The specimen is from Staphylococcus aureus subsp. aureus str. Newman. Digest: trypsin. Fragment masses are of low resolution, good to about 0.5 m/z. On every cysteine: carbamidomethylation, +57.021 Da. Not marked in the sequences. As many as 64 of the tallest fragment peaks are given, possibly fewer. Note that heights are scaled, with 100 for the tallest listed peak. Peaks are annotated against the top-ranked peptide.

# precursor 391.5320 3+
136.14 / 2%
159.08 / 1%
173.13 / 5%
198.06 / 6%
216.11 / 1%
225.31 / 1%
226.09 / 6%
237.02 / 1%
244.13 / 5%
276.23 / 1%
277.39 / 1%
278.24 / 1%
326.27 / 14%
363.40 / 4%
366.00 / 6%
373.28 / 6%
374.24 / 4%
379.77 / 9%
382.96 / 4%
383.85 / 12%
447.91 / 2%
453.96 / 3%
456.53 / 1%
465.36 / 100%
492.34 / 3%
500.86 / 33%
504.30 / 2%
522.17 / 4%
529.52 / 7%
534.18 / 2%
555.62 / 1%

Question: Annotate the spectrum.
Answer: 326.27 y5++; 383.85 y6++ +D; 465.36 y7++ +Y; 500.86 y8++ +A; 529.52 y9++ +G; 173.13 b2 +DG; 244.13 b3 +A; 522.17 b5 +YD; 226.09 b3-H2O

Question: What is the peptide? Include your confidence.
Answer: DGAYDIHFVK[Label:13C(6)15N(2)] (0.99)

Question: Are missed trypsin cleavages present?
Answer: Count: 0.

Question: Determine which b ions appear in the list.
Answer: b2, b3 and b5.